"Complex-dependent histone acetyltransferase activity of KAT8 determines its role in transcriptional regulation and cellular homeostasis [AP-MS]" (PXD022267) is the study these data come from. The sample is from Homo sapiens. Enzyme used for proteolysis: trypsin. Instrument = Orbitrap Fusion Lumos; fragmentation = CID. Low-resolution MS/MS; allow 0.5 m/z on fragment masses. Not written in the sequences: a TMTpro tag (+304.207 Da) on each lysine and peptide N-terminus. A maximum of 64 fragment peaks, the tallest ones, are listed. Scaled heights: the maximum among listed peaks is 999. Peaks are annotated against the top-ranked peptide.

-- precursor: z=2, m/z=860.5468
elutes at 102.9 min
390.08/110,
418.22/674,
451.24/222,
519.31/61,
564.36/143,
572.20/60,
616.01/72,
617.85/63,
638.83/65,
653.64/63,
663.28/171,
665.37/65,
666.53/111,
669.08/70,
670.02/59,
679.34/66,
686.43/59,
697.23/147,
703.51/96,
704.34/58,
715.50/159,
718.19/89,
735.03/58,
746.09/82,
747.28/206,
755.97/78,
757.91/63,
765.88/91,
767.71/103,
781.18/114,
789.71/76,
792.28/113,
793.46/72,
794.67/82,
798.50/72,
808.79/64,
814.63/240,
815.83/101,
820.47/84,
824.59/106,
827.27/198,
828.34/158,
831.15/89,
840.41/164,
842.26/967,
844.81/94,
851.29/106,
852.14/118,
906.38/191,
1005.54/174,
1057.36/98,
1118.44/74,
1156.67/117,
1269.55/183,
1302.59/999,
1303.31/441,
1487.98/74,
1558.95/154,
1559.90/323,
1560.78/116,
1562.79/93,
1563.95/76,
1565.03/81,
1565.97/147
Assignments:
- y1+ +K, 451.24
- y2+ +L, 564.36
- y3+ +V, 663.28
- y4+ +E, 792.28
- y5+ +N, 906.38
- y6+ +V, 1005.54
- y7+ +I, 1118.44
- y9+ +PS, 1302.59
- b1+ +L, 418.22
- b4+ +PSI, 715.50
- b5+ +V, 814.63
- b7+ +NE, 1057.36
- b8+ +V, 1156.67
- b9+ +L, 1269.55
- b4-H2O+, 697.23
- a1+, 390.08
- parent-H2O++, 851.29
- y4+ isotope, 793.46
Best match: LPSIVNEVLK (99%)
Explained intensity: 41% | Order not shown by the fragments: P2-S3